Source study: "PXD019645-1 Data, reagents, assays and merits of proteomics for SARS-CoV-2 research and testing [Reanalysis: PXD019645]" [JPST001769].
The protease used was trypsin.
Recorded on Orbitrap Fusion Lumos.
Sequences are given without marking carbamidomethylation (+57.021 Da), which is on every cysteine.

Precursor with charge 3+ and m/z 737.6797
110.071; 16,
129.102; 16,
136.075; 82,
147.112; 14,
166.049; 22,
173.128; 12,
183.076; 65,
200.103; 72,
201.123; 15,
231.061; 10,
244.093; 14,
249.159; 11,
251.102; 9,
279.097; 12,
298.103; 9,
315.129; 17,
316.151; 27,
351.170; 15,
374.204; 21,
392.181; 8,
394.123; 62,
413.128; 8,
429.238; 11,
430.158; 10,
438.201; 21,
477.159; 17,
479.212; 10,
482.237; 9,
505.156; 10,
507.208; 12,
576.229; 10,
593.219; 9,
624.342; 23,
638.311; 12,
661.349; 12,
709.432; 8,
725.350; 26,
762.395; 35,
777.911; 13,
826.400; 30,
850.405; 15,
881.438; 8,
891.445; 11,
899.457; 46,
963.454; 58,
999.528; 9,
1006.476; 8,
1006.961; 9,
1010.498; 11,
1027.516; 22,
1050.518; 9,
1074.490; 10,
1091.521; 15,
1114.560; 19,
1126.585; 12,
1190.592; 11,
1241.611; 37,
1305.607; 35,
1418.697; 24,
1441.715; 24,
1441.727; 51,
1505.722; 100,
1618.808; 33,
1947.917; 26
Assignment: AQDDYISLDVQHTSSISGM(ox)K
Confidence: 0.99
Alternative assignments: none in contention
Modifications: oxidation on M19 | Formula: C92H147N25O36S | Calculated mass: 2210.0161 Da | Error: +0.5 ppm | Intensity explained: 85% | Backbone bonds with an ion: 16 of 19 | Measured neutral mass: 2210.017 Da | Order taken from the database: A1-Q2, S15-I16, G18-M19
Fragment assignments: 110.07 is H immonium | 129.10 is y(1)-H2O | 136.08 is Y immonium | 147.11 is y(1) | 173.13 is internal IS-CO | 183.08 is b(2)-NH3 | 200.10 is b(2) | 201.12 is internal IS | 231.06 is internal DD | 244.09 is internal QD | 251.10 is internal DY-CO | 279.10 is internal DY | 298.10 is b(3)-NH3 | 315.13 is b(3) | 316.15 is internal SLD | 351.17 is y(3) | 374.20 is y(4)-CH4SO | 392.18 is internal DYI | 394.12 is internal DDY | 413.13 is b(4)-NH3 | 429.24 is internal ISLD | 430.16 is b(4) | 438.20 is y(4) | 479.21 is internal DYIS | 482.24 is y(9)++ | 507.21 is internal DDYI | 593.22 is b(5) | 638.31 is y(6) | 661.35 is y(7)-CH4SO | 725.35 is y(7) | 762.40 is y(8)-CH4SO | 826.40 is y(8) | 891.45 is y(16)++ | 899.46 is y(9)-CH4SO | 963.45 is y(9) | 1006.48 is y(18)++ | 1027.52 is y(10)-CH4SO | 1074.49 is y(10)-NH3 | 1091.52 is y(10) | 1126.59 is y(11)-CH4SO | 1190.59 is y(11) | 1241.61 is y(12)-CH4SO | 1305.61 is y(12) | 1418.70 is y(13) | 1441.73 is y(14)-CH4SO | 1505.72 is y(14) | 1618.81 is y(15) | 1947.92 is y(18)-CH4SO